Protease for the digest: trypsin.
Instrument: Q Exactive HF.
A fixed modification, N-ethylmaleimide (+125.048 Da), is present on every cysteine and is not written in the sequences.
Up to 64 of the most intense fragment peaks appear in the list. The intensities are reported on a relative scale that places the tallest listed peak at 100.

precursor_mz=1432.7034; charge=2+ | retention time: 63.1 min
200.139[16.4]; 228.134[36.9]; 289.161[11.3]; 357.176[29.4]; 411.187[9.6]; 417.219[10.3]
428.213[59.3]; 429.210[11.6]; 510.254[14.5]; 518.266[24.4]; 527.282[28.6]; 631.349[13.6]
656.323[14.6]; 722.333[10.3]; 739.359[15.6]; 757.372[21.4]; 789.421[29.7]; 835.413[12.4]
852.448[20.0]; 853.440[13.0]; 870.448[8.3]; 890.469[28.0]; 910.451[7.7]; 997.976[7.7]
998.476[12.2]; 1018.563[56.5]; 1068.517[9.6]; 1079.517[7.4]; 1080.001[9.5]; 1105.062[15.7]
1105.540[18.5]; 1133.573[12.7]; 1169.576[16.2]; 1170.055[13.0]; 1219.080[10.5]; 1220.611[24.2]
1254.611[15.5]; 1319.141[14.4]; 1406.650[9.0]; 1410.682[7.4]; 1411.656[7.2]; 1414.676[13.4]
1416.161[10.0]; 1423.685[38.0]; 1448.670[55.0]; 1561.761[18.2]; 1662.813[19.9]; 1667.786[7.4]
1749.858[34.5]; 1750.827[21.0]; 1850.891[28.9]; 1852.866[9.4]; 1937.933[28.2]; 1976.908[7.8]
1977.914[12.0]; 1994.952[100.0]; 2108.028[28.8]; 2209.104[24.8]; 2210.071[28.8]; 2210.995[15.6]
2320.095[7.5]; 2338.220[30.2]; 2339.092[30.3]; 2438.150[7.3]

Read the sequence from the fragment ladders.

Since the precursor at m/z 1432.7034 has charge 2+, its neutral mass is 2863.392 Da.

The y series is read from the C-terminus and starts from water plus a proton (19.018):
y2 289.161: +270.143 = possibly N + R
y3 417.219: +128.058 = Q
y4 518.266: +101.047 = T
y5 631.349: +113.083 = L/I
y7 789.421: +158.072 = possibly A + S, or G + T
y8 890.469: +101.048 = T
y9 1018.563: +128.094 = K
y10 1133.573: +115.010 = D
y11 1220.611: +87.038 = S
y12 1448.670: +228.059 = C(+125.05)
y13 1561.761: +113.091 = L/I
y14 1662.813: +101.052 = T
y15 1749.858: +87.045 = S
y16 1850.891: +101.033 = T
y17 1937.933: +87.042 = S
y18 1994.952: +57.019 = G
y19 2108.028: +113.076 = L/I
MH+ - last y ion: 756.37 = an open gap

b series, read from the N-terminus, beginning at a proton (1.007):
b2 228.134: +227.127 = possibly A + R, or L/I + N, or Q + V
b3 357.176: +129.042 = E
b4 428.213: +71.037 = A
b5 527.282: +99.069 = V
b6 656.323: +129.041 = E
b7 757.372: +101.049 = T
b8 870.448: +113.076 = L/I

Putting the steps together: <227.127>EAVETLGSTSTLCSDKT<158.072>LTQ<270.143>. This is not a full sequence. Read L as L or I.

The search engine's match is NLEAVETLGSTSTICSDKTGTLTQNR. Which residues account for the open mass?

227.127 = NL (calculated 227.127)
158.072 = GT (calculated 158.069)
270.143 = NR (calculated 270.144)
The peptide's calculated mass is 2863.387 Da.

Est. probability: 99%
Fragment ions: 200.139 a2; 228.134 b2; 289.161 y2; 357.176 b3; 411.187 b4-NH3; 417.219 y3; 428.213 b4; 510.254 b5-NH3; 518.266 y4; 527.282 b5; 631.349 y5; 656.323 b6; 739.359 b7-H2O; 757.372 b7; 789.421 y7; 852.448 b8-H2O; 853.440 b8-NH3; 870.448 b8; 890.469 y8; 910.451 b9-NH3; 997.976 y18^2; 998.476 y18^2 13C; 1018.563 y9; 1133.573 y10; 1169.576 y21^2; 1219.080 y22^2; 1220.611 y11; 1254.611 y23^2; 1319.141 y24^2; 1423.685 prec-H2O^2; 1448.670 y12; 1561.761 y13; 1662.813 y14; 1749.858 y15; 1850.891 y16; 1937.933 y17; 1976.908 y18-H2O; 1977.914 y18-NH3; 1994.952 y18; 2108.028 y19; 2209.104 y20; 2320.095 y21-H2O